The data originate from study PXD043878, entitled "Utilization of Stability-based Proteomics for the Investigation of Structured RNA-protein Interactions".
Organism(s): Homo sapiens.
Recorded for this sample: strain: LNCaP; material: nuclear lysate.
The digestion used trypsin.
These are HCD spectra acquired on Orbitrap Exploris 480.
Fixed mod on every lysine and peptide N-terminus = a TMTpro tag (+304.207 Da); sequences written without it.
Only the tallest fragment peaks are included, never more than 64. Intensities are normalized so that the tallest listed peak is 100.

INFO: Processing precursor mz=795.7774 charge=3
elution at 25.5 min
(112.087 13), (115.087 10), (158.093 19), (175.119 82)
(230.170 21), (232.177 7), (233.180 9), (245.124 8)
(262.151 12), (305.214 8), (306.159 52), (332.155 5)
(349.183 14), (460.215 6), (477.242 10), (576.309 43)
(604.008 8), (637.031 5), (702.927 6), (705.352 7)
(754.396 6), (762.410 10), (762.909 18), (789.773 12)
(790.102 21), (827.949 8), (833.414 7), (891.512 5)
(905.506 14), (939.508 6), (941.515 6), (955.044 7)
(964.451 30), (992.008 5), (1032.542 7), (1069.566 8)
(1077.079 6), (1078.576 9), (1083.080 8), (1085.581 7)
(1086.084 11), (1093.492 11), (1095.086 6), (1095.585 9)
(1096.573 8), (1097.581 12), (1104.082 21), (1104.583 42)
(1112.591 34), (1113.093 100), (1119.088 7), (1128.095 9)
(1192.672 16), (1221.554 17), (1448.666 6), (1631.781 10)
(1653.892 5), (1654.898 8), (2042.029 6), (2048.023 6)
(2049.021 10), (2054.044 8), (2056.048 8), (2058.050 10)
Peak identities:
175.119  y1
262.151  y2
349.183  y3
477.242  y4
576.309  y5
705.352  y6
833.414  y7
964.451  y8
1093.492  y9
1221.554  y10
905.506  b10^2+
955.044  b11^2+
158.093  y1-17
245.124  y2-17
332.155  y3-17
460.215  y4-17
1631.781  y14-17
702.927  b7-17^2+
789.773  p-18^3+
790.102  p-17^3+
112.087  Imm-R-17
305.214  tag ion
Candidate sequences:
1) KALSRQEMQEVQSSR [0.99]
Modified residues: only the fixed ones; Elemental formula: C87[13C]14H175N27[15N]4O32S; Matched intensity: 39%; Cleavages seen: 10 of 14; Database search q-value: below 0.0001; From protein: Heterogeneous nuclear ribonucleoproteins A2/B1 (HNRNPA2B1, P22626); Position in protein: 186-200; Protein's organism: Homo sapiens; Observed mass: 2384.310 Da; Order not shown by the fragments: K1-R5